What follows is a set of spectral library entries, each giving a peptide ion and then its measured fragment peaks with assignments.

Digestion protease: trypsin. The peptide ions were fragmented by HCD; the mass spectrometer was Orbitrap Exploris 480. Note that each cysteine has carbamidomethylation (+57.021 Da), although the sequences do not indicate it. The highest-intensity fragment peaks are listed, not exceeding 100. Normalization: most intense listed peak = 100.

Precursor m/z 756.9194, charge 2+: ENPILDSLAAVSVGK
110.071;6
120.081;16
129.066;7
129.102;29 y1-H2O
130.086;10 y1-NH3
136.076;41
141.066;8
147.113;16 y1
159.076;9
169.133;7
175.119;6
183.149;100 int PI-CO
186.123;6 y2-H2O
187.071;10
197.129;22
199.071;9
199.180;10 int IL-CO
201.123;9 int SL
204.134;27 y2
209.056;5
211.144;46 int PI
212.103;5 int NP
214.155;25
215.139;8
216.098;6 a2
226.082;26 b2-H2O
227.175;9 int IL
230.114;7
240.134;8
242.150;12 int AAV
244.093;52 b2
254.150;10
273.120;7
275.208;9
295.140;6
300.133;7
300.152;6
303.203;10 y3
311.171;6
312.155;7
323.135;20 b3-H2O
324.228;12 int PIL
325.187;10 int NPI
326.171;8
341.146;19 b3
343.198;8 int SLAA
387.186;5 int DSLA
390.235;46 y4
391.201;6
401.177;7
408.224;23
426.234;14 a4
436.219;18 b4-H2O
437.205;6 b4-NH3
439.255;23 int PILD
440.215;7
454.229;13 b4
458.224;12
489.303;17 y5
504.314;20
514.300;5
526.286;6 int PILDS
527.249;5
550.287;6 b5-NH3
557.294;7
560.340;21 y6
571.308;6
617.397;17
624.310;8
625.297;8
626.312;10
631.377;30 y7
635.374;25 y13++
670.375;6
710.407;6
723.379;6
723.441;6
724.369;5
730.481;16
739.399;6
744.461;13 y8
780.398;5
781.455;5
831.493;33 y9
863.440;6
881.441;12
893.547;24
946.519;70 y10
994.532;10
1030.542;9
1041.594;7 y11-H2O
1056.607;14
1059.604;95 y11
1125.637;6
1143.641;34
1172.690;14 y12
1256.725;15
1269.742;18 y13
1369.807;5
1527.877;8
Match confidence: firm

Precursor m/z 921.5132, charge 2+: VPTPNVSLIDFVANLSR
114.953;2
120.081;2 F immonium
137.189;4
137.301;2
155.081;2
167.081;2
169.133;26 a2
171.113;10 int VA
171.654;2
175.119;7 y1
181.097;5 int PT-H2O
184.108;4 int PN-CO
186.124;2 int NV-CO
197.128;37 b2
199.108;22 int PT
212.103;47 int PN
214.119;2 int NV
229.118;3 int ID
254.150;7
262.151;6 y2
266.151;2
280.166;3 b3-H2O
283.142;2
283.177;6
295.140;8 int TPN-H2O
298.176;25 b3
311.171;35 int PNV
313.152;3 int TPN
351.203;2
375.235;4 y3
380.193;6
381.173;2
384.224;3
394.209;6
398.203;11 int PNVS
410.203;5 int PTPN
410.239;3
412.219;5 int TPNV
464.251;2
465.281;2
476.250;2
481.239;2
481.276;4 a5
483.292;4
489.278;9 y4
491.259;3 b5-H2O
492.243;4 b5-NH3
493.279;9
494.265;2
509.271;15 b5
511.287;10 int PNVSL
560.315;20 y5
578.292;2
580.345;11 a6
590.329;3 b6-H2O
594.324;3
596.304;2 int PTPNVS
596.371;2
607.346;2
608.341;9 b6
624.372;6 int PNVSLI
659.383;13 y6
677.363;2 b7-H2O
691.379;2
695.370;2 b7
709.387;2
739.397;5
763.918;2 y14-H2O++
764.414;5 y14-NH3++
772.924;31 y14++
780.461;2
806.451;45 y7
814.443;9 y15-H2O++
814.943;10 y15-H2O++ iso1
823.449;6 y15++
849.962;2
862.968;2 y16-H2O++
871.975;6 y16++
886.463;2
899.998;2
904.456;2 y8-NH3
912.506;3 prec-H2O++
913.003;5 prec-NH3++
923.481;7
985.538;2
1034.562;58 y9
1147.646;33 y10
1216.671;3 y11-H2O
1217.665;3 y11-H2O iso1
1234.678;100 y11
1333.746;26 y12
1430.764;3 y13-NH3
1447.788;14 y13
1458.756;3
1527.823;4 y14-NH3
1544.842;54 y14
1601.869;2
1627.889;2 y15-H2O
1645.888;19 y15
1742.941;2 y16
Match confidence: firm